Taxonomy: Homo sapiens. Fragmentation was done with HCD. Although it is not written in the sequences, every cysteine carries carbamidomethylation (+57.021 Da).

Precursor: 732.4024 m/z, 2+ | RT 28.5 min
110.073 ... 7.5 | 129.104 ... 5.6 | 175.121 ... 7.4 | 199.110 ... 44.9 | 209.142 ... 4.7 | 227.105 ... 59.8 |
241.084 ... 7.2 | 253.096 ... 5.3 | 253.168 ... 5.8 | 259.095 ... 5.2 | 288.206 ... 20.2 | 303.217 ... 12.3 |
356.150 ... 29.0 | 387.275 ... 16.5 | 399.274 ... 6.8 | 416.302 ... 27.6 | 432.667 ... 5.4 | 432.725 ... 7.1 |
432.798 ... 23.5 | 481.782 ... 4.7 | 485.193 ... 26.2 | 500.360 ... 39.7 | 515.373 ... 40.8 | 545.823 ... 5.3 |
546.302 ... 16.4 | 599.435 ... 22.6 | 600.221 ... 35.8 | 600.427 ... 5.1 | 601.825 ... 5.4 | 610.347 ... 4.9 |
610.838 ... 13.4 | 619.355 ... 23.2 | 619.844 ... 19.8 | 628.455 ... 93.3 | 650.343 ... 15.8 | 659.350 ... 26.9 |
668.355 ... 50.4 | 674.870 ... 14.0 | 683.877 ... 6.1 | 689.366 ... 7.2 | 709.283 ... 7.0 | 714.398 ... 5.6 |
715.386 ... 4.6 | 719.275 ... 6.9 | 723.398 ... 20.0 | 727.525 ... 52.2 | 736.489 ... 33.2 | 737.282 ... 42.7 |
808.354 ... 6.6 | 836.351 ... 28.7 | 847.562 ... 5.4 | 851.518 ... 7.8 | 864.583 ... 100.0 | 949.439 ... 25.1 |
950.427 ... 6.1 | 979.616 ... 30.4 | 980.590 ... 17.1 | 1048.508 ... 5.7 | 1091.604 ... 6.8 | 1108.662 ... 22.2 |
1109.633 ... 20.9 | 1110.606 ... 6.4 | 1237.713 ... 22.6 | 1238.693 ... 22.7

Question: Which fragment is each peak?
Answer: 303.217 [y2], 416.302 [y3], 515.373 [y4], 628.455 [y5], 727.525 [y6], 864.583 [y7], 432.798 [y7++], 979.616 [y8], 1108.662 [y9], 1237.713 [y10], 619.355 [y10++], 683.877 [y11++], 227.105 [b2], 356.150 [b3], 485.193 [b4], 600.221 [b5], 737.282 [b6], 836.351 [b7], 949.439 [b8], 1048.508 [b9], 659.350 [b11++], 129.104 [y1-H2O], 399.274 [y3-NH3], 847.562 [y7-NH3], 545.823 [y9-H2O++], 610.347 [y10-H2O++], 610.838 [y10-NH3++], 674.870 [y11-H2O++], 719.275 [b6-H2O], 650.343 [b11-H2O++], 199.110 [a2], 709.283 [a6], 808.354 [a7], 723.398 [prec-H2O++], 241.084 [internal EE-H2O], 253.096 [internal DH], 259.095 [internal EE], 110.073 [imm. H]

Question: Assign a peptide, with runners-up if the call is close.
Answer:
1. PEEEDHVLVLRK 99%

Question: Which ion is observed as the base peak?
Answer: The signal at m/z 864.583 is annotated y7: the last 7 residues (HVLVLRK), charge 1+.

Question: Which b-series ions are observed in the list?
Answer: b2, b3, b4, b5, b6, b7, b8, b9 and b11.

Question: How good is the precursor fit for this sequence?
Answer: The computed m/z is 732.3963; the error is therefore +8.4 ppm.